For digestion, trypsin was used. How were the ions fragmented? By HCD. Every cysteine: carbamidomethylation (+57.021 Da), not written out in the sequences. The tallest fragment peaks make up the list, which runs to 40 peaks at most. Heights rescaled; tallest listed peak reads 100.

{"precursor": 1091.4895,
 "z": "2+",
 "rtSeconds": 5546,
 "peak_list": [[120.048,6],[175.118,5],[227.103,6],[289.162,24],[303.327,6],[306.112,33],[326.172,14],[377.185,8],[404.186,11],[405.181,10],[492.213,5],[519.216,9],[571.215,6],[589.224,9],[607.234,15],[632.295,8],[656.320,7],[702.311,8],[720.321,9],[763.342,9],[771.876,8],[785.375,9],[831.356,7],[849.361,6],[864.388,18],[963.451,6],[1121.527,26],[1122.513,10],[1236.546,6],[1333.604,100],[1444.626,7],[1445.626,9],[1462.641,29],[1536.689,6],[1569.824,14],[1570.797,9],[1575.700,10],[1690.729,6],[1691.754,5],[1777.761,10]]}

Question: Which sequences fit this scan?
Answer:
1. TGM(ox)VSDIEPDGTVTMLDDNR	99%

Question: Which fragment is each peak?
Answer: [(1333.604, "y12"), (306.112, "b3"), (1462.641, "y13"), (1121.527, "y10"), (289.162, "y2"), (864.388, "y7"), (607.234, "b6"), (404.186, "y3"), (405.181, "b4"), (1777.761, "y16"), (589.224, "b6-H2O"), (519.216, "y4"), (720.321, "b7"), (763.342, "y6"), (1445.626, "y13-NH3"), (377.185, "a4"), (632.295, "y5"), (702.311, "b7-H2O"), (656.320, "b7-CH4SO"), (831.356, "b8-H2O"), (1444.626, "y13-H2O"), (1236.546, "y11"), (1690.729, "y15"), (849.361, "b8"), (963.451, "y8"), (227.103, "EP internal"), (175.118, "y1"), (492.213, "b5")]

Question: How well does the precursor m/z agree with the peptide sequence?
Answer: From the calculated m/z, 1091.4856, an error of +3.6 ppm follows.

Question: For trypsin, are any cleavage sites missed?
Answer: Missed sites: 0.

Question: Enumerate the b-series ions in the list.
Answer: b3, b4, b5, b6, b7 and b8.